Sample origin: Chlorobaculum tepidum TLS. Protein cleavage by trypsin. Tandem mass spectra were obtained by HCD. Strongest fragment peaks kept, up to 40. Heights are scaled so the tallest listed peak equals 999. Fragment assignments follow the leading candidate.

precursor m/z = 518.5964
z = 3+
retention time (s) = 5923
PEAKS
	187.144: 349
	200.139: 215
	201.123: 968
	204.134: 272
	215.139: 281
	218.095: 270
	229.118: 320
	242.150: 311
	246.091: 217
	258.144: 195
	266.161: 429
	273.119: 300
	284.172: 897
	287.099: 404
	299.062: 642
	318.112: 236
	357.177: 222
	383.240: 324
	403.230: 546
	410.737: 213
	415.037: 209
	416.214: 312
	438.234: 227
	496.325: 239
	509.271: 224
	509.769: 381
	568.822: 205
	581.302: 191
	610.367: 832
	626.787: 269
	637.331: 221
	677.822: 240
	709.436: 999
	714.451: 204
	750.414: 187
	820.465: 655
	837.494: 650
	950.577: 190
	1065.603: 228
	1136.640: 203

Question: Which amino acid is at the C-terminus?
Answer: Lysine, K.

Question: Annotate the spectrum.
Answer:
  201.123 DI-28 internal
  218.095 NM-28 internal
  229.118 DI internal
  242.150 IQ internal
  246.091 NM internal
  266.161 y_2-18
  284.172 y_2
  287.099 b_3
  318.112 MAD internal
  357.177 DIQ internal
  383.240 y_3
  410.737 y_7-17^2
  496.325 y_4
  568.822 y_10^2
  610.367 y_5
  709.436 y_6
  820.465 y_7-17
  837.494 y_7
  950.577 y_8
  1065.603 y_9
  1136.640 y_10

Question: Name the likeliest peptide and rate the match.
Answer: GDNMADIQVNLVHK
Estimated confidence: 0.99

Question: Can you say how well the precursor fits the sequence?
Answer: The calculated m/z is 518.5962, so the error is +0.4 ppm.

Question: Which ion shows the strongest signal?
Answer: That's y_6 at m/z 709.436, in other words the last 6 residues (VNLVHK), charge 1+.